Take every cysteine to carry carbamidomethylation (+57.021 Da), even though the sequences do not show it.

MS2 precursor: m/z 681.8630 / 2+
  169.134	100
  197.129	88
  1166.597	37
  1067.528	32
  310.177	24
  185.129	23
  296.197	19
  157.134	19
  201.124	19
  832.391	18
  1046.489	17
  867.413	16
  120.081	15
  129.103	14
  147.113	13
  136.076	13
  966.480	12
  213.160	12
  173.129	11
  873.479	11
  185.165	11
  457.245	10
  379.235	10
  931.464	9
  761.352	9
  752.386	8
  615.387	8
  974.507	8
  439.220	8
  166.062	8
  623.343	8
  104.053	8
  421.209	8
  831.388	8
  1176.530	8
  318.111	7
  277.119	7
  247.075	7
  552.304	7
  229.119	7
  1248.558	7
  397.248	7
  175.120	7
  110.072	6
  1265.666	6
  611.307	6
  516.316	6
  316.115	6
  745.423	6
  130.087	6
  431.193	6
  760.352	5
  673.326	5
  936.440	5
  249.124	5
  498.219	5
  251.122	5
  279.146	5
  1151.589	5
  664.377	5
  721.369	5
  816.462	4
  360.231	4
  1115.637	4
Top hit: PVVTVDEALEYK
Reliability: high, 99%
Modified residues: none | Elemental formula: C62H99N13O21 | Share of listed intensity explained: 64% | Bonds covered: 11 of 11 | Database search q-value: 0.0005 | Protein match: dihydroorotase (SMACR_05564, A0A8S8ZXF4) | Residues: 52-63 | Protein's organism: Sordaria macrospora | Observed mass: 1361.711 Da
Ions assigned: 129.10 = y1-H2O+ | 130.09 = y1-NH3+ | 136.08 = Y immonium | 147.11 = y1+ | 157.13 = internal AL-CO | 169.13 = a2+ | 173.13 = internal VT-CO | 185.13 = internal AL | 197.13 = b2+ | 201.12 = internal VT | 296.20 = b3+ | 310.18 = y2+ | 316.12 = internal DEA | 379.24 = b4-H2O+ | 397.25 = b4+ | 421.21 = y3-H2O+ | 439.22 = y3+ | 552.30 = y4+ | 623.34 = y5+ | 752.39 = y6+ | 867.41 = y7+ | 966.48 = y8+ | 1067.53 = y9+ | 1166.60 = y10+ | 1265.67 = y11+

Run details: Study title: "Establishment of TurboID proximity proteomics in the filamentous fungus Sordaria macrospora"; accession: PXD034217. Sample organism: Sordaria macrospora. Experimental condition: material: mycelium; medium: Sordaria Westergaard's medium with 50 nM biotin and 40 mg/L arginine; time: 4 days growth; treatment: biotin boost 10 µM, 30 min; extract: biotin affinity purification (Strep-Tactin). Digestion was done with trypsin. Tandem mass spectra were obtained on Q Exactive HF. Fragment peaks have been charge-reduced to 1+ wherever their charge could be determined.